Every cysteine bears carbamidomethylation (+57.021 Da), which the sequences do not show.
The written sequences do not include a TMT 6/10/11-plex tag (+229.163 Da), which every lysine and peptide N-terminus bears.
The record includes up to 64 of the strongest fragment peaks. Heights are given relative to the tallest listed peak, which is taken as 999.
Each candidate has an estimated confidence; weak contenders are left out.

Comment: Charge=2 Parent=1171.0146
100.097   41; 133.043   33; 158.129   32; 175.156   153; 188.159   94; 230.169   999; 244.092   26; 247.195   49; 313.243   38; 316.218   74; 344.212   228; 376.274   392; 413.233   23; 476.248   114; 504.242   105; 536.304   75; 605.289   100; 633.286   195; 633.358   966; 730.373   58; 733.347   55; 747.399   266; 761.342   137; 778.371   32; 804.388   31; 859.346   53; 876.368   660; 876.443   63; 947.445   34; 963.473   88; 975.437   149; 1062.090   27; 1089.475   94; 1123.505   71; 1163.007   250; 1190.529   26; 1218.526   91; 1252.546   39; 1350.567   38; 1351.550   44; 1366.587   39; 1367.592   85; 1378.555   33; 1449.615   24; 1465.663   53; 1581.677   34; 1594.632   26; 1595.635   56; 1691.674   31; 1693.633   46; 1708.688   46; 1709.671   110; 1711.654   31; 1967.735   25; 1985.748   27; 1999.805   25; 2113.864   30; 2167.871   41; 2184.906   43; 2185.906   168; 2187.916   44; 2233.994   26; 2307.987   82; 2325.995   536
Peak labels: y1 = 376.27, y2 = 536.30, y3 = 633.36, y4 = 747.40, y5 = 876.44, y6 = 963.47, y7 = 1123.51, y8 = 1252.55, y9 = 1366.59, y10 = 1465.66, b1 = 344.21, b2 = 504.24, b3 = 633.29, b4 = 761.34, b5 = 876.37, b6 = 975.44, b7 = 1089.48, b8 = 1218.53, b9 = 1378.56, b11 = 1594.63, y4-NH3 = 730.37, b5-NH3 = 859.35, a1 = 316.22, a2 = 476.25, a3 = 605.29, a4 = 733.35, a6 = 947.45, a8 = 1190.53, internal-QD = 244.09, C(cam) immonium = 133.04, intact tag = 230.17
Best match: NCEQDVNECSENPCK
ID confidence: secure
Chemical formula: C86[13C]8H151N25[15N]2O36S3; Monoisotopic mass: 2340.0186 Da; Share of listed intensity explained: 69%; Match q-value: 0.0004; Protein: EGF-like domain-containing protein (NEMVEDRAFT_v1g89170, A7RPI0); Organism: Nematostella vectensis; Neutral mass: 2340.015 Da

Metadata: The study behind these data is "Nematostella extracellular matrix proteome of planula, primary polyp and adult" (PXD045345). The origin of the sample is Nematostella vectensis. Experimental condition: material: decellularized mesoglea (extracellular matrix). Digestion: trypsin. MS instrument: Q Exactive.